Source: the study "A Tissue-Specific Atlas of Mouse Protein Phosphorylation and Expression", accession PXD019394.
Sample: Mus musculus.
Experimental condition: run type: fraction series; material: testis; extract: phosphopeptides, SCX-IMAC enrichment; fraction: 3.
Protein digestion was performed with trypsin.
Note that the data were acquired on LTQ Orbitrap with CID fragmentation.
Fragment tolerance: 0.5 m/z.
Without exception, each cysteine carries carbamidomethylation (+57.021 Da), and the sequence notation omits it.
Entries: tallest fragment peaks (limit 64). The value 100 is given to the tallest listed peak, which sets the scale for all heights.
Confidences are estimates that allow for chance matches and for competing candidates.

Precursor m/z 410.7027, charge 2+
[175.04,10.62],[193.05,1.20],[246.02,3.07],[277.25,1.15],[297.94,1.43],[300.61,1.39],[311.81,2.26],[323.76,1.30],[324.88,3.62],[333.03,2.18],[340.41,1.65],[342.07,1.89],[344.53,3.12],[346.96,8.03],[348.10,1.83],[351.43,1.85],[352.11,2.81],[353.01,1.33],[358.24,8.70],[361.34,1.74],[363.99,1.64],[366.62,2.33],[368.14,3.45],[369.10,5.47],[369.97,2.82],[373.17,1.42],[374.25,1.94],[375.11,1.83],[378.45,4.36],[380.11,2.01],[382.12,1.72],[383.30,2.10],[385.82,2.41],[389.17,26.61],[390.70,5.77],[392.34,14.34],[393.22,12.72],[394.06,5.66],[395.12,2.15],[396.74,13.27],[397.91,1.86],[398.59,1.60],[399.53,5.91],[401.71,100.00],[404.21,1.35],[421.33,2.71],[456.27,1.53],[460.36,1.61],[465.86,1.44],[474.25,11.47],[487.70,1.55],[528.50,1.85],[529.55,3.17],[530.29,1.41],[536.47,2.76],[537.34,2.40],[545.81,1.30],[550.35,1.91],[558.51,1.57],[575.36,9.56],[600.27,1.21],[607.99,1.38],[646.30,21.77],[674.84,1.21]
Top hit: (carb)-MATGLER
Reliability: 90%
Monoisotopic mass: 819.3909 Da | Error: -0.0 ppm | Explained intensity: 46% | Backbone bonds with an ion: 2 of 6 | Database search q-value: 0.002 | From protein: Heterogeneous nuclear ribonucleoprotein M (Hnrnpm, Q9D0E1) | Location: 550-556 | Species: Mus musculus | Neutral mass: 819.391 Da | Stretches of unproven order: M1-A2, G4-R7
Interpreted peaks: 175.04 b1 or y1, 246.02 b2, 346.96 b3, 401.71 prec-H2O^2, 474.25 y4, 575.36 y5, 646.30 y6 or b6